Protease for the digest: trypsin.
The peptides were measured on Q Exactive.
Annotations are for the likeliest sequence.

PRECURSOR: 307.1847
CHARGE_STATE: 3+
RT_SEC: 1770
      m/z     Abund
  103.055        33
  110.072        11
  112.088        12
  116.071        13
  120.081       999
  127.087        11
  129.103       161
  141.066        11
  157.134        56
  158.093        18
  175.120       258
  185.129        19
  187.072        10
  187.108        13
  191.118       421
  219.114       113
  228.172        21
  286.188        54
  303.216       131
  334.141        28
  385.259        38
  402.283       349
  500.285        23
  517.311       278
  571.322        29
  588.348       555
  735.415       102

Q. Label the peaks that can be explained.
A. y1 at 175.120; y2 at 303.216; y3 at 402.283; y4 at 517.311; y5 at 588.348; y6 at 735.415; b2 at 185.129; y1-NH3 at 158.093; y2-NH3 at 286.188; y3-NH3 at 385.259; y4-NH3 at 500.285; y5-NH3 at 571.322; a2 at 157.134; AD internal at 187.072; AF-CO internal at 191.118; AF internal at 219.114; VK internal at 228.172; FAD internal at 334.141; imm R-NH3 at 112.088; imm F at 120.081

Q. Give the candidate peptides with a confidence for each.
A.
#1 IAFADVKR, probability 99%

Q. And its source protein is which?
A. Pyruvate, phosphate dikinase (ppdK, A0A0B7GVS2, Treponema phagedenis), residues 661 to 668.

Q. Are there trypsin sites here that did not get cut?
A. 1 altogether: after K7.